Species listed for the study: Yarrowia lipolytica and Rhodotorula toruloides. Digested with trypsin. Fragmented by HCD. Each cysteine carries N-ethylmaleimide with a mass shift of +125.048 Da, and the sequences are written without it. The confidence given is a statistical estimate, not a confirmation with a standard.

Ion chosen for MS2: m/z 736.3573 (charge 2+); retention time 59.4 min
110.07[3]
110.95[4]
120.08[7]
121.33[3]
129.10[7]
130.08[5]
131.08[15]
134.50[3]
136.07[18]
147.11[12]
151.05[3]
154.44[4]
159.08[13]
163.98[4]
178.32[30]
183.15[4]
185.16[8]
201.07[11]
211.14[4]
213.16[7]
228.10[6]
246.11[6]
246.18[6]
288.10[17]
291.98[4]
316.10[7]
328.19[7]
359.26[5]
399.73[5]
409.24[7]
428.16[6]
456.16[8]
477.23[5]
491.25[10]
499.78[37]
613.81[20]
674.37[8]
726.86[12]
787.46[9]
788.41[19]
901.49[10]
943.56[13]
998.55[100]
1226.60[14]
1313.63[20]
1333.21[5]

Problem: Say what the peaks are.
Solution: y9 998.55, y9++ 499.78, y10++ 613.81, y11 1313.63, y7 788.41, int SC-CO 288.10, a2 131.08, y10 1226.60, b2 159.08, y1 147.11, y8 901.49, int LV-CO 185.16, y6 674.37, b4-H2O 456.16, int SC 316.10, int LV 213.16, y1-H2O 129.10, b3 246.11, b3-H2O 228.10, y2 246.18, y1-NH3 130.08, y3 359.26, int PL 211.14, int PL-CO 183.15

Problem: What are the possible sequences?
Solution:
1) SASCPLNEGELVK (confidence 99%)

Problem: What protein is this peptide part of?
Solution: Methyltransferase type 11 (AAT19DRAFT_15273, A0A2T0A711, Rhodotorula toruloides), residues 234 to 246 (shared; other genes: 5).

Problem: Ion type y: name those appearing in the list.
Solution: y1, y2, y3, y6, y7, y8, y9, y10 and y11.

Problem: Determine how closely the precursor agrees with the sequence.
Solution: The calculated m/z is 736.3585, so the error is -1.6 ppm.